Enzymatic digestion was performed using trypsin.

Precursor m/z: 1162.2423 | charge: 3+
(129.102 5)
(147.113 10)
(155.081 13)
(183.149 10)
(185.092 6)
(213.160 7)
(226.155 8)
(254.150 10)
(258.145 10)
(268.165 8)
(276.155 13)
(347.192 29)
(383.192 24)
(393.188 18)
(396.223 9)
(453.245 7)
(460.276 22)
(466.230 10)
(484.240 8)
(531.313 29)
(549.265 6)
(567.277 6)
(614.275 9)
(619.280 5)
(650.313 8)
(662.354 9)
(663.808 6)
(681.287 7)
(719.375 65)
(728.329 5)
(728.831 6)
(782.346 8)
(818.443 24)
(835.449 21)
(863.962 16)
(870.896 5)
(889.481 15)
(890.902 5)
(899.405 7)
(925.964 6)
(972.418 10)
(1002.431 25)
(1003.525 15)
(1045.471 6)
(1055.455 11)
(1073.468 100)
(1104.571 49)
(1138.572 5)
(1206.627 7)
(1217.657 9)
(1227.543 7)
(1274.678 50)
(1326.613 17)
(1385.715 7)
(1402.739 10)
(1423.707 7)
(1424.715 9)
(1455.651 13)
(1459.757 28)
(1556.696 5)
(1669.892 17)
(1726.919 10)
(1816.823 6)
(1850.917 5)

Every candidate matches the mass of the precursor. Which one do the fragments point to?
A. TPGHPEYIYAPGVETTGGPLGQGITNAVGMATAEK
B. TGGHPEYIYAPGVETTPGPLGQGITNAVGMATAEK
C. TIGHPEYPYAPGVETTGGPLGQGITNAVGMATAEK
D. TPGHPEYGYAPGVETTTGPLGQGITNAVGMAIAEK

Candidate D, TPGHPEYGYAPGVETTTGPLGQGITNAVGMAIAEK. Ion matches (b and y): 7 for A, 4 for B, 4 for C and 32 for D.

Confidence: 99%
Assigned peaks: y1-H2O = 129.102 | y1 = 147.113 | internal PG = 155.081 | internal PGV = 254.150 | y2-H2O = 258.145 | internal GPL = 268.165 | y2 = 276.155 | y3 = 347.192 | internal PGVE = 383.192 | b4 = 393.188 | internal PLGQ = 396.223 | internal PLGQG = 453.245 | y4 = 460.276 | internal PGVET = 484.240 | y5 = 531.313 | b12++ = 614.275 | b6 = 619.280 | y6 = 662.354 | b13++ = 663.808 | internal PEYGYA = 681.287 | y7 = 719.375 | b14++ = 728.329 | b14++ isotope = 728.831 | b7 = 782.346 | y8 = 818.443 | y17++ = 835.449 | y18++ = 863.962 | b17-H2O++ = 870.896 | y9 = 889.481 | b18-H2O++ = 899.405 | b9 = 1002.431 | y10 = 1003.525 | a10 = 1045.471 | b10-H2O = 1055.455 | b10 = 1073.468 | y11 = 1104.571 | y25++ = 1206.627 | y12 = 1217.657 | b12 = 1227.543 | y13 = 1274.678 | b13 = 1326.613 | y14-NH3 = 1385.715 | y14 = 1402.739 | y29-H2O++ = 1424.715 | b14 = 1455.651 | y15 = 1459.757 | b15 = 1556.696 | y17 = 1669.892 | y18 = 1726.919